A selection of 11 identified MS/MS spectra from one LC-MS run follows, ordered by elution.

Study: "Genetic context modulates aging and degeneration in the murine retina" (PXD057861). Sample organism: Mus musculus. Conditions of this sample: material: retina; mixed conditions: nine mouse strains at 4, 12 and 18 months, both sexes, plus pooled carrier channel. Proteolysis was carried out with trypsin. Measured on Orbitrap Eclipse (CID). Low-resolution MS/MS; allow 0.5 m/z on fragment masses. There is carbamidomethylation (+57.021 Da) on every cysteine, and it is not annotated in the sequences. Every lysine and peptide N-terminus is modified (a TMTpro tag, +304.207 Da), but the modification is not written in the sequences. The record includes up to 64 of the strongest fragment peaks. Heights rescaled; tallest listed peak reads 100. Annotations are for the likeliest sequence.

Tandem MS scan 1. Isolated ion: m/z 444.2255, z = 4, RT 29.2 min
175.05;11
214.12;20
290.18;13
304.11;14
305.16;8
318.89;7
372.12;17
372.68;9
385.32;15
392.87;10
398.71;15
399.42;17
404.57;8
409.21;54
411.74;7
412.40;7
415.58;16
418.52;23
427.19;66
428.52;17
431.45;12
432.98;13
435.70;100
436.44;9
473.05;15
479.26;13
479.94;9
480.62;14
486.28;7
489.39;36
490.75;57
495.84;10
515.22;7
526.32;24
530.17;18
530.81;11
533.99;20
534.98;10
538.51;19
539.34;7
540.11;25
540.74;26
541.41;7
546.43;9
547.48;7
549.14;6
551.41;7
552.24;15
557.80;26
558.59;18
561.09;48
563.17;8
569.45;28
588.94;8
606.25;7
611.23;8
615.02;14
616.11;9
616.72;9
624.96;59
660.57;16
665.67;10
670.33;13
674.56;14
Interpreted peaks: 175.05 = y1 | 290.18 = y2 | 427.19 = y3 | 526.32 = y4 | 409.21 = y6^2 | 489.39 = y7^2 | 557.80 = y8^2 | 615.02 = y9^2 | 418.52 = b1 | 546.43 = b2 | 660.57 = b3 | 399.42 = b4^2 | 479.26 = b5^2 | 561.09 = b6^2 | 624.96 = b7^2 | 674.56 = b8^2 | 318.89 = y5-18^2
Assignment: LQNHCYQVHDR, 0.99

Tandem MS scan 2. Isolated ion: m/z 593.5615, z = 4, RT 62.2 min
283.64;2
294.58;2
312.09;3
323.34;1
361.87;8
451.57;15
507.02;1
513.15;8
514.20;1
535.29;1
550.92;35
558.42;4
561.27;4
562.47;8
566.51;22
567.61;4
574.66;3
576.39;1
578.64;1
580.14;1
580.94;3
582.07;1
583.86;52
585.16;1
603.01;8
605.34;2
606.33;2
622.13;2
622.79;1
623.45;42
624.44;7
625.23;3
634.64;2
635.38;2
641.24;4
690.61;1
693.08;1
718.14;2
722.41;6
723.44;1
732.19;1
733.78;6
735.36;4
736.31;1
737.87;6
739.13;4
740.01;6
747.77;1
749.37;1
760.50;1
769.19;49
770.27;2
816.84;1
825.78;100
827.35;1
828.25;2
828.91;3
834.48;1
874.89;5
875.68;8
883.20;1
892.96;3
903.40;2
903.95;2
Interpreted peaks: 451.57 = y1 | 566.51 = y2 | 623.45 = y3 | 722.41 = y4 | 361.87 = y4^2 | 635.38 = b3 | 769.19 = b11^2 | 825.78 = b12^2 | 603.01 = b8-18^2 | 567.61 = y2+i | 624.44 = y3+i | 723.44 = y4+i
Assignment: CVAYAESHDQALVGDK, 0.99

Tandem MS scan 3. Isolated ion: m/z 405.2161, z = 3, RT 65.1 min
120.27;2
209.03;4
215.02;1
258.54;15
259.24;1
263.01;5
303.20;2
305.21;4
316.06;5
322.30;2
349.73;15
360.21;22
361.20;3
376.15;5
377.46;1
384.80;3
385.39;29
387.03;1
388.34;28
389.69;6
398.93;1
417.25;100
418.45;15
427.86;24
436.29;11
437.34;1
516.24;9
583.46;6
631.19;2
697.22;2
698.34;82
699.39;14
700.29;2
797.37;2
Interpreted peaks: 303.20 = y2 | 360.21 = y3 | 417.25 = y4 | 209.03 = y4^2 | 516.24 = y5 | 258.54 = y5^2 | 316.06 = y6^2 | 389.69 = y7^2 | 436.29 = b1 | 583.46 = b2 | 698.34 = b3 | 349.73 = b3^2 | 797.37 = b4 | 427.86 = b5^2 | 361.20 = y3+i | 418.45 = y4+i | 437.34 = b1+i | 699.39 = b3+i
Assignment: MFDVGGQR, 0.99

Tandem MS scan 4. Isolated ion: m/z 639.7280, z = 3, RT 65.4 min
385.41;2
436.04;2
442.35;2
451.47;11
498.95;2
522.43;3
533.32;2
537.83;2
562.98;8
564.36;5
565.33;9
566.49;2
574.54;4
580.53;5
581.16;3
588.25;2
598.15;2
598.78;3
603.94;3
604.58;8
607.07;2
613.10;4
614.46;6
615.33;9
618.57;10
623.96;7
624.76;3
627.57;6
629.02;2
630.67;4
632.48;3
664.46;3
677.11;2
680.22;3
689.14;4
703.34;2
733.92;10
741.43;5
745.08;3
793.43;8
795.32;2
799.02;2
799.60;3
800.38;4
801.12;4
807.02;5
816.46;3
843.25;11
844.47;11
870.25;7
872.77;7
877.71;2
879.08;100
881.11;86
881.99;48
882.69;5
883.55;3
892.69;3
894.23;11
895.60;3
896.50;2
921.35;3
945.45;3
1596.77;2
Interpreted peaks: 451.47 = y1 | 562.98 = y4^2 | 627.57 = y5^2 | 741.43 = y7^2 | 565.33 = b2 | 664.46 = b3 | 793.43 = b4 | 921.35 = b5 | 733.92 = b7^2 | 618.57 = y5-18^2 | 566.49 = b2+i
Assignment: MEVEQLKK, 0.90

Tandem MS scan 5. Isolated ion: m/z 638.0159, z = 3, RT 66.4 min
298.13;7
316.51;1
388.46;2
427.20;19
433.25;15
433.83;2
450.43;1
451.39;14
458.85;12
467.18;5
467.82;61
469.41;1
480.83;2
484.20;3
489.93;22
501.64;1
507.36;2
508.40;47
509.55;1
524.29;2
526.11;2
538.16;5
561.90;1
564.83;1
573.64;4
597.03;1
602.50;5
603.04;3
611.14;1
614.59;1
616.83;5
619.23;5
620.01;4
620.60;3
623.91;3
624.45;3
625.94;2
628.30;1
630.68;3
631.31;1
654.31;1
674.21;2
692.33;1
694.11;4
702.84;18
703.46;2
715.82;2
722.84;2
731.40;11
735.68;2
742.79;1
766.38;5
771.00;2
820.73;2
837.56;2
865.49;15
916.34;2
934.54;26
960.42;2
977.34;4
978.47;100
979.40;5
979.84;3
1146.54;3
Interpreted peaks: 451.39 = y1 | 508.40 = y2 | 766.38 = y4 | 934.54 = y6 | 467.82 = y6^2 | 524.29 = y7^2 | 865.49 = b5 | 978.47 = b6 | 489.93 = b6^2 | 1146.54 = b8 | 702.84 = b10^2 | 731.40 = b11^2 | 458.85 = y6-18^2 | 507.36 = b2-18 | 433.25 = y1-18 or b5^2 | 509.55 = y2+i | 979.40 = b6+i
Assignment: YGPNELPAEEGK, 0.99

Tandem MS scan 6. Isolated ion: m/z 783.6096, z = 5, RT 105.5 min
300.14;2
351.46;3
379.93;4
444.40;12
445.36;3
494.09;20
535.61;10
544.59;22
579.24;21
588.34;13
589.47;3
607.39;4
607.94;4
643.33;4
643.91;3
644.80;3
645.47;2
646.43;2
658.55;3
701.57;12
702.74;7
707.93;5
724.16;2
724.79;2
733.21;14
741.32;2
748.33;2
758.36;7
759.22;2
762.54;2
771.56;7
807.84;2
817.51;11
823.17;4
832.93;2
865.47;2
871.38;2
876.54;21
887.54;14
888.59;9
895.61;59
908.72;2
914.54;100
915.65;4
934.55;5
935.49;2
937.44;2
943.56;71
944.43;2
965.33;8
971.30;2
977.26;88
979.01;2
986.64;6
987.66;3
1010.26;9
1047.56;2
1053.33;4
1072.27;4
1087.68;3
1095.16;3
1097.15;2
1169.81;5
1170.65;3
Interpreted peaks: 444.40 = y4 | 658.55 = y6 | 771.56 = y7 | 934.55 = y8 | 1169.81 = y20^2 | 914.54 = y24^3 | 943.56 = y25^3 | 977.26 = y26^3 | 1010.26 = y27^3 | 588.34 = b3 | 701.57 = b4 | 887.54 = b6 | 986.64 = b7 | 494.09 = b7^2 | 1087.68 = b8 | 544.59 = b8^2 | 876.54 = y15^2 or y22^3 | 445.36 = y4+i | 589.47 = b3+i | 702.74 = b4+i | 888.59 = b6+i | 935.49 = y8+i | 987.66 = b7+i
Assignment: ALVIGEVTSGGCQPPQTYHVDDTHLYITIPTAR, 0.99

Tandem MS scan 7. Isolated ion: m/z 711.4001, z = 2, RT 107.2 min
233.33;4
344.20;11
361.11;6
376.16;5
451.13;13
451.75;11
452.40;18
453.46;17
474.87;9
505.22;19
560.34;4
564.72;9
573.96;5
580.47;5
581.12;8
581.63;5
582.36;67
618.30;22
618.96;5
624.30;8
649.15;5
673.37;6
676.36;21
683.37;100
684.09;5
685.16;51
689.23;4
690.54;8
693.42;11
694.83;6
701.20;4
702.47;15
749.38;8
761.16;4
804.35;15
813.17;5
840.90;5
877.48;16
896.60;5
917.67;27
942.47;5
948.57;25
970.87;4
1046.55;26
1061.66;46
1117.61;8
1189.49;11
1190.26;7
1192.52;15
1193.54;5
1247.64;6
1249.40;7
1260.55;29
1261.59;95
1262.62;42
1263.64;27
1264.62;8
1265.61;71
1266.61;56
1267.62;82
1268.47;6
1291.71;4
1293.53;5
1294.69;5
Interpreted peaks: 361.11 = y2 | 673.37 = y5 | 804.35 = y6 | 917.67 = y7 | 1046.55 = y8 | 376.16 = b1 | 505.22 = b2 | 618.30 = b3 | 749.38 = b4 | 877.48 = b5 | 948.57 = b6 | 1061.66 = b7 | 1247.64 = b8 | 344.20 = y2-17 | 702.47 = precursor-18^2
Assignment: AELMQALWR, 0.99

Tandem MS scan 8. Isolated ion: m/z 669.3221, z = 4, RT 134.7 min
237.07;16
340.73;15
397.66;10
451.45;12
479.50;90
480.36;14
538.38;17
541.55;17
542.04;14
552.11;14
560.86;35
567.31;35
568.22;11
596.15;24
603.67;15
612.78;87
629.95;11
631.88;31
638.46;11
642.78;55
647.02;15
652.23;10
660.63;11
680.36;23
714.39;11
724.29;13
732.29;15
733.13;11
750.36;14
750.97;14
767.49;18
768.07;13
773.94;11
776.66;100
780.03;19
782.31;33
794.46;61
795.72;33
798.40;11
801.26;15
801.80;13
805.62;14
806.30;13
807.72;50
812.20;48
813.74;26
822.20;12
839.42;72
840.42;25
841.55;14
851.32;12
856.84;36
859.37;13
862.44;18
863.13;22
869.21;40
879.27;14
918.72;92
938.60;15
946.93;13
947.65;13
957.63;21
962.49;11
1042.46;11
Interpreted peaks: 237.07 = y2 | 596.15 = y6 | 782.31 = y7 | 839.42 = y8 | 567.31 = b2 | 680.36 = b3 | 794.46 = b4 | 957.63 = b5 | 776.66 = b10^2 | 812.20 = b11^2 | 869.21 = b12^2 | 918.72 = b13^2 | 946.93 = b14^2 | 767.49 = b10-18^2 | 568.22 = b2+i | 840.42 = y8+i
Assignment: VYINYYDMNAANVGWNGSTFA, 0.90

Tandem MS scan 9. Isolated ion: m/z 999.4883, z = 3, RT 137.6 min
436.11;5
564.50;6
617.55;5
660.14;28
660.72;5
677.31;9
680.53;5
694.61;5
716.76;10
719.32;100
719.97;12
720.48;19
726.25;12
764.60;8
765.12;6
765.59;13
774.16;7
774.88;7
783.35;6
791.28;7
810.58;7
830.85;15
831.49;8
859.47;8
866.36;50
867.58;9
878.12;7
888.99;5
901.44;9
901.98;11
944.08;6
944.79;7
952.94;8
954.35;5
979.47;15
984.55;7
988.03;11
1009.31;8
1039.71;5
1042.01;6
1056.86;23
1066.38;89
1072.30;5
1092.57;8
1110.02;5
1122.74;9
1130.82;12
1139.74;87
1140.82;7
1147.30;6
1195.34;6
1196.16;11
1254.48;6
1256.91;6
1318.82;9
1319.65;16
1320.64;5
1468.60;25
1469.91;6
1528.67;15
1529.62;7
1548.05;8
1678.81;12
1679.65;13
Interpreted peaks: 436.11 = y3 | 719.32 = y5 | 866.36 = y6 | 979.47 = y7 | 1092.57 = y8 | 660.14 = y10^2 | 1528.67 = y12 | 765.12 = y12^2 | 901.44 = y15^2 | 677.31 = b4 | 1468.60 = b12 | 783.35 = b13^2 | 1678.81 = b14 | 952.94 = b16^2 | 1009.31 = b17^2 | 1066.38 = b18^2 | 1139.74 = b19^2 | 859.47 = b6-18 | 830.85 = b14-18^2 | 1130.82 = b19-18^2 | 1529.62 = y12+i | 1679.65 = b14+i
Assignment: GEGESLCGTGSEPLPELLFPWTCR, 0.90

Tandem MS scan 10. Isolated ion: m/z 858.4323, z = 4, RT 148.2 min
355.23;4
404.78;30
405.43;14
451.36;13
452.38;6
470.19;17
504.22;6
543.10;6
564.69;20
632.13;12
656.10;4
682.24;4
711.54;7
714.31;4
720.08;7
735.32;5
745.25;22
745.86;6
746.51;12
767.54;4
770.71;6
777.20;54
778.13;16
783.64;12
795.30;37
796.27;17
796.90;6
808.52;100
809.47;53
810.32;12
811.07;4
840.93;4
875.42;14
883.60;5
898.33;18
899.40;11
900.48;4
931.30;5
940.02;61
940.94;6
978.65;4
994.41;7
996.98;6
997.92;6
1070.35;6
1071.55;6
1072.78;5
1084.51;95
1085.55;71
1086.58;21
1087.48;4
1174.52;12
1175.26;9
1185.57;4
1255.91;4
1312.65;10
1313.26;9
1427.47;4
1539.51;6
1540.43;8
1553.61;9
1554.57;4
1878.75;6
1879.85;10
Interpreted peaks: 451.36 = y1 | 711.54 = y3 | 808.52 = y4 | 404.78 = y4^2 | 978.65 = y6 | 777.20 = y11^2 | 996.98 = y15^2 | 1174.52 = y18^2 | 735.32 = b4 | 898.33 = b5 | 1084.51 = b6 | 1553.61 = b10 | 883.60 = b12^2 | 1878.75 = b13 | 809.47 = y4+i | 899.40 = b5+i | 1085.55 = b6+i | 1554.57 = b10+i
Assignment: AMIDYWPQEDPDIPCMDAGLPFLK, 0.90

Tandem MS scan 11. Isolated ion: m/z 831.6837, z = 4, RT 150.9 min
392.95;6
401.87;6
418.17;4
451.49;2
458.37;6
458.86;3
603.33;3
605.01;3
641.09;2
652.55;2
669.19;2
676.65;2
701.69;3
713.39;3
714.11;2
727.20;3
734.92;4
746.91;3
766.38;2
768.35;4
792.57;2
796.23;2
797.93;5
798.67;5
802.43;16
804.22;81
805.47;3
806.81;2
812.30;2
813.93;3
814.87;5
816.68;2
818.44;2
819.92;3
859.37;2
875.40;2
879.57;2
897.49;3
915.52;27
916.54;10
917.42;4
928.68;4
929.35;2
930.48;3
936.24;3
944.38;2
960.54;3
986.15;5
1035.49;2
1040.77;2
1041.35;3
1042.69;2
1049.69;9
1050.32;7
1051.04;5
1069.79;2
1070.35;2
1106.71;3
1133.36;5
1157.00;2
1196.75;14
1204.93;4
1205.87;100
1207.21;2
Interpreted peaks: 768.35 = y6 | 1049.69 = y18^2 | 804.22 = y21^3 | 418.17 = b1 | 802.43 = b5 | 915.52 = b6 | 713.39 = b4-18 | 897.49 = b6-18 | 916.54 = b6+i
Assignment: LPDTALPTLQNGTAVMDLVWDPFDPHR, 0.90